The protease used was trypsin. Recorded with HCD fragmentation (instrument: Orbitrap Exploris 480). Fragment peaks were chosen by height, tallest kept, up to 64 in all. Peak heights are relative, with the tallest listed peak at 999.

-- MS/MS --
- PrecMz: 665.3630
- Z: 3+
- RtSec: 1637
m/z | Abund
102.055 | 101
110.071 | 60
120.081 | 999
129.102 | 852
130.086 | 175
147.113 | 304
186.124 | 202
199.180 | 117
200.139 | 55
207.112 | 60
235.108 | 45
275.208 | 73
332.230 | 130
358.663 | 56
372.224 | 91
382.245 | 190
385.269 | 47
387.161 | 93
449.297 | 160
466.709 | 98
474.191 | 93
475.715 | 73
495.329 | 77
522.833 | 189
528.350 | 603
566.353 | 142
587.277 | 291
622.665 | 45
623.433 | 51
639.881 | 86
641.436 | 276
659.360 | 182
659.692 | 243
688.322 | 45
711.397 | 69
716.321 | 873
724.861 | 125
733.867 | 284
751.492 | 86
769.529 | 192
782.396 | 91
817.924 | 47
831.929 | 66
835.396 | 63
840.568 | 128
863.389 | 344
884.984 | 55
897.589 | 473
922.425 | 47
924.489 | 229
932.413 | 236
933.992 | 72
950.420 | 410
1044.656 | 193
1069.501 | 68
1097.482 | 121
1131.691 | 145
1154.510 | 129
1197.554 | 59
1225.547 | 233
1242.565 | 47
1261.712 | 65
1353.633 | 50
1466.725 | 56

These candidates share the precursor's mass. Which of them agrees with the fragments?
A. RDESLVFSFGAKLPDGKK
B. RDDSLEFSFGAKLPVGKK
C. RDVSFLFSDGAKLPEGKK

Result: B, RDDSLEFSFGAKLPVGKK. Matched fragment ions of the b and y series: 5 for A, 32 for B and 5 for C.

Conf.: 99%
Peak labels:
m/z 102.055: imm. E
m/z 120.081: imm. F
m/z 129.102: y1-H2O
m/z 130.086: y1-NH3
m/z 147.113: y1
m/z 186.124: int GK
m/z 200.139: int AK
m/z 207.112: int FS-CO
m/z 235.108: int FS
m/z 275.208: y2
m/z 332.230: y3
m/z 358.663: b6(2+)
m/z 382.245: int PVGK
m/z 385.269: y7(2+)
m/z 387.161: b3
m/z 449.297: y9(2+)
m/z 466.709: b8-H2O(2+)
m/z 474.191: b4
m/z 475.715: b8(2+)
m/z 522.833: y10(2+)
m/z 528.350: y5
m/z 566.353: y11(2+)
m/z 587.277: b5
m/z 639.881: y12(2+)
m/z 641.436: y6
m/z 659.360: precursor-H2O(3+)
m/z 659.692: precursor-NH3(3+)
m/z 688.322: a6
m/z 716.321: b6
m/z 724.861: b13-H2O(2+)
m/z 733.867: b13(2+)
m/z 769.529: y7
m/z 782.396: b14(2+)
m/z 831.929: b15(2+)
m/z 835.396: a7
m/z 840.568: y8
m/z 863.389: b7
m/z 897.589: y9
m/z 922.425: a8
m/z 924.489: b17(2+)
m/z 932.413: b8-H2O
m/z 950.420: b8
m/z 1044.656: y10
m/z 1069.501: a9
m/z 1097.482: b9
m/z 1131.691: y11
m/z 1154.510: b10
m/z 1197.554: a11
m/z 1225.547: b11
m/z 1353.633: b12
m/z 1466.725: b13